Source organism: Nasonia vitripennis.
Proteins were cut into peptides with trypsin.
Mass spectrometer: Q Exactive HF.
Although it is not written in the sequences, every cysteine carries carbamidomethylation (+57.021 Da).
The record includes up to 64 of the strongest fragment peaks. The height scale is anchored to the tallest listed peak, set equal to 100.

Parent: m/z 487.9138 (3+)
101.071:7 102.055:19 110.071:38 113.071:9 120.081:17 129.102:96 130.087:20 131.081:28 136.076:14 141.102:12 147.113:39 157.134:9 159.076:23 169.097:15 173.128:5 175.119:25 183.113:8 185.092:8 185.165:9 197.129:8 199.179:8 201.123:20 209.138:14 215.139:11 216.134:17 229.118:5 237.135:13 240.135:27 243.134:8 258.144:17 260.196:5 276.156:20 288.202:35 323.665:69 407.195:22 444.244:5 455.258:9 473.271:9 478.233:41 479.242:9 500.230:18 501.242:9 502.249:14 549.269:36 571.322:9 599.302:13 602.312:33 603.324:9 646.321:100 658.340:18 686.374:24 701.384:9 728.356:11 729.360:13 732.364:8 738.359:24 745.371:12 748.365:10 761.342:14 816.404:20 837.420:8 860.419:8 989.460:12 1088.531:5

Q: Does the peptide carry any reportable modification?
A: Negative.

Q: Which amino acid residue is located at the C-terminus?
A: Lysine (K).

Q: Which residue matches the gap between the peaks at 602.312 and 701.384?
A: The residue mass of valine (V) is 99.068, which matches the gap of 99.072.

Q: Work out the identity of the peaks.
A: {"102.055": "imm. E", "129.102": "y1-18", "130.087": "y1-17", "131.081": "a2", "141.102": "PA-28 internal", "147.113": "y1", "159.076": "b2", "169.097": "PA internal", "201.123": "VE-28 internal", "216.134": "SK internal", "229.118": "VE internal", "240.135": "PAA internal", "258.144": "y2-18", "276.156": "y2", "323.665": "y6(2+)", "407.195": "y3", "444.244": "SKVE internal", "455.258": "b5-18", "473.271": "b5", "478.233": "y4", "549.269": "y5", "602.312": "b6", "646.321": "y6", "701.384": "b7", "761.342": "y7", "816.404": "b8", "860.419": "y8", "989.460": "y9", "1088.531": "y10"}

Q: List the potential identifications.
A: ASSKVEVDPAAMEK
How sure: 99%

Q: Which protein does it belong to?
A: Vesicle-fusing ATPase (A0A7M7QVM7), residues 463 to 476; number of other genes with the same peptide: 1.